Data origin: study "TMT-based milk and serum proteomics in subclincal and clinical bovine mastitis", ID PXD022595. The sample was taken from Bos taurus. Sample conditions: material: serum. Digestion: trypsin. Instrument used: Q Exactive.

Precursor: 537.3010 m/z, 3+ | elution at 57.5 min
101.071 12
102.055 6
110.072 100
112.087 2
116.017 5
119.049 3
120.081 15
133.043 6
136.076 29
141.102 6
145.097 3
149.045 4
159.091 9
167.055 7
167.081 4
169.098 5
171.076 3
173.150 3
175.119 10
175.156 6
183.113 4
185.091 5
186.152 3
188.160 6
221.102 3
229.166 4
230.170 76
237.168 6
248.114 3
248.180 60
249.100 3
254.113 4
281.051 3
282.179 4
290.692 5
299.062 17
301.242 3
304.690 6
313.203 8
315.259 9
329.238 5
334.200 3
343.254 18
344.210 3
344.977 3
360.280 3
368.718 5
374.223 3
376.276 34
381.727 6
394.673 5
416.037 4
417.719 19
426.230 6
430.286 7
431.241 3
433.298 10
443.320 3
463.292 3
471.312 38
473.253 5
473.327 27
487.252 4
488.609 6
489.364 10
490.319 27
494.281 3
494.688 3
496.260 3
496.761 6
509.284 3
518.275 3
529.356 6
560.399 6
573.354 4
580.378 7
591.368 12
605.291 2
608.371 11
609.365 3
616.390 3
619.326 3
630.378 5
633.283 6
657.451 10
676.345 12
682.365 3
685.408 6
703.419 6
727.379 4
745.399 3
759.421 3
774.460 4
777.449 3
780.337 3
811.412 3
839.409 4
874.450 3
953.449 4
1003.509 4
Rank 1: (+229.16)-SGGSTGYNPALK(+229.16) (fairly confident, 90%)
Modified residues: a TMT 6/10/11-plex tag on the N-terminus and a TMT 6/10/11-plex tag on K12
Chemical formula: C65[13C]8H118N16[15N]2O22
Monoisotopic mass: 1608.8877 Da
Explained intensity: 22%
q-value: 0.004
Measured neutral mass: 1608.881 Da
Peptide ends: one end was not made by the enzyme
Peak assignments: 230.170 cleaved tag, 376.276 y1, 136.076 immonium Y, 676.345 b6, 489.364 y2, 657.451 y4, 560.399 y3, 953.449 b8, 839.409 b7, 811.412 a7, 374.223 b2, 518.275 b4, 619.326 b5, 431.241 b3